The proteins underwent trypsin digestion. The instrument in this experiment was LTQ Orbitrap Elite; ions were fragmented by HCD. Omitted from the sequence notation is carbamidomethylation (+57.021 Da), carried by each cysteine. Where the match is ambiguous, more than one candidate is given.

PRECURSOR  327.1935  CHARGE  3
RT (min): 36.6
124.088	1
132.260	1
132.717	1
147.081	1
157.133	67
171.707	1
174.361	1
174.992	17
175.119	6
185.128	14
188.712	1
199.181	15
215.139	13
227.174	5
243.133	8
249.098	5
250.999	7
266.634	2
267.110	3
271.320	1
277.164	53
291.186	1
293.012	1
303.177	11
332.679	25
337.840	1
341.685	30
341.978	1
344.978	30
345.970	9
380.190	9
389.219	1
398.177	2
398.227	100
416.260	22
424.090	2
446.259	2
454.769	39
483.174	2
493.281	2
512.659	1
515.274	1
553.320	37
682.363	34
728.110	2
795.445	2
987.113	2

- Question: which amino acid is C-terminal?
  Arginine, symbol R.

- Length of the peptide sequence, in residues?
  Its length is 8 residues.

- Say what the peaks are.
  175.119,y1
303.177,y2
416.260,y3
553.320,y4
277.164,y4++
682.363,y5
341.685,y5++
795.445,y6
398.227,y6++
454.769,y7++
185.128,b2
332.679,y5-H2O++
389.219,y6-H2O++
446.259,y7-NH3++
157.133,a2
199.181,internal LI-CO
215.139,internal IE-CO
227.174,internal LI
243.133,internal IE
249.098,internal EH-H2O
267.110,internal EH
380.190,internal IEH

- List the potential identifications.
  ALIEHIQR, 0.99

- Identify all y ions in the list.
  y1, y2, y3, y4, y5, y6 and y7.

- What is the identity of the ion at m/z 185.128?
  Assignment for m/z 185.128: b2, i.e. the first 2 residues (AL), charge 1+.

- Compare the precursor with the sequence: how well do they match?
  The m/z calculates to 327.1943, so the error is -2.4 ppm.

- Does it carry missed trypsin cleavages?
  Count: 0.